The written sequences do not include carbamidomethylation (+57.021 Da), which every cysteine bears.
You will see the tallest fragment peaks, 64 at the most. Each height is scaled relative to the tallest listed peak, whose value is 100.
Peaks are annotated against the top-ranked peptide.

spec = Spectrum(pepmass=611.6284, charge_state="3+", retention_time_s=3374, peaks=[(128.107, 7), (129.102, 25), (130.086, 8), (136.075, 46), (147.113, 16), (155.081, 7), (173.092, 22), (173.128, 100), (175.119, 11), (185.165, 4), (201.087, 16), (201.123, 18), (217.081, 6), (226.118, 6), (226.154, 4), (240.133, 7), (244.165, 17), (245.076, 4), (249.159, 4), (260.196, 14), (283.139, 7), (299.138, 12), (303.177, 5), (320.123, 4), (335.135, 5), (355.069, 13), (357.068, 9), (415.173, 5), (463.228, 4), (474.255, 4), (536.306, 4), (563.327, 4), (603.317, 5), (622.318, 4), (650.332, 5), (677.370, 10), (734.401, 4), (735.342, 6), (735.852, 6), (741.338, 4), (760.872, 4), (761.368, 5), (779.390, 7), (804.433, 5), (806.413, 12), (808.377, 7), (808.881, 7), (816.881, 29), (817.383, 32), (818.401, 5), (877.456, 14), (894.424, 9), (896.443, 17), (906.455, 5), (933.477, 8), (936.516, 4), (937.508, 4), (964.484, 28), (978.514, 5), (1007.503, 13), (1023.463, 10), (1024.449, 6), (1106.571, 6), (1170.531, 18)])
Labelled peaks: y(1) +K = 147.113, y(2) +L = 260.196, y(4) +FE = 536.306, y(6) +EN = 779.390, y(7) +D = 894.424, y(8) +E = 1023.463, y(9) +F = 1170.531, y(12)++ +GNK = 735.342, y(13)++ +Y = 816.881, b(2) +SI = 201.123, y(1)-H2O = 129.102, y(1)-NH3 = 130.086, y(13)-NH3++ = 808.377, a(2) = 173.128, int(ED-CO) = 217.081, int(ED) = 245.076, int(YGN) = 335.135, int(YGNK) = 463.228, immonium Y = 136.075, y(13)-NH3++ 13C = 808.881, y(13)++ 13C = 817.383
Top hit: SIYGNKFEDENFELK - secure
Elemental formula: C83H121N19O28
Precursor mass error: +0.3 ppm
Explained intensity: 52%
Bonds covered: 9 of 14
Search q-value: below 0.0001

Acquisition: The sample was obtained from Nasonia vitripennis. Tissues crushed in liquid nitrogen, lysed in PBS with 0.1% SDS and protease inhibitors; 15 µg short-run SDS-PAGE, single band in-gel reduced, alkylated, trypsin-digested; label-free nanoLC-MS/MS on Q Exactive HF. The proteins were cleaved with trypsin. Which instrument? Q Exactive HF.